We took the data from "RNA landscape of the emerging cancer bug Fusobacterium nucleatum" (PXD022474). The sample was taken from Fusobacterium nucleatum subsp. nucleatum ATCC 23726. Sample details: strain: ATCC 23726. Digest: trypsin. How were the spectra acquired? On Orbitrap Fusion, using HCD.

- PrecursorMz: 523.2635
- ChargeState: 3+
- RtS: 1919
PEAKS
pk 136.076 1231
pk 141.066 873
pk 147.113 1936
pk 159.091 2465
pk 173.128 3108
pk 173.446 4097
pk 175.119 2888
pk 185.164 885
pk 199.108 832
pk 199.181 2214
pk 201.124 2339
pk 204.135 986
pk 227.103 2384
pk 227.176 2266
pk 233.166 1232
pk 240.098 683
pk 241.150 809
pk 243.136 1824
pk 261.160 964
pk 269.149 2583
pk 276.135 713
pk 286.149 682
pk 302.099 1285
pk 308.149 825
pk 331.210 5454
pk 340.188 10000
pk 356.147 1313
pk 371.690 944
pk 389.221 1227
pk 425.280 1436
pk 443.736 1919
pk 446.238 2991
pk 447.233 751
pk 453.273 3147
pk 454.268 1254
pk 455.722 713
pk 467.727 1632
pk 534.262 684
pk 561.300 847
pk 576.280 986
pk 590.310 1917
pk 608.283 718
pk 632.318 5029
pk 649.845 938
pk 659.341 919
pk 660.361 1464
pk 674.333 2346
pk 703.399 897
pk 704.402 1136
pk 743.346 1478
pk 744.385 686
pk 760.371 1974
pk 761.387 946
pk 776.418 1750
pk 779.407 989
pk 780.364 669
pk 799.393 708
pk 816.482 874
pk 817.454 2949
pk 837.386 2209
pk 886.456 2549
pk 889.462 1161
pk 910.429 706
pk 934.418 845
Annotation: Imm-W at 159.091 | y(1)+ at 175.119 | b(2)+ at 269.149 | y(5)-NH3++ at 308.149 | y(3)+ at 331.210 | b(3)+ at 340.188 | internal PEE at 356.147 | y(6)-H2O++ at 371.690 | a(4)+ at 425.280 | y(4)+ at 446.238 | b(4)+ at 453.273 | y(5)+ at 632.318 | y(6)-NH3+ at 743.346 | y(6)+ at 760.371
Possible identities:
- [Delta:H(2)C(2)]-LEALPEEQWDGVR - 0.85
Mods: an acetaldehyde adduct on the N-terminus
Explained intensity: 38%
Bonds covered: 8 of 12
Order not fixed by the main ion series: L1-E2, P5-E7, G11-V12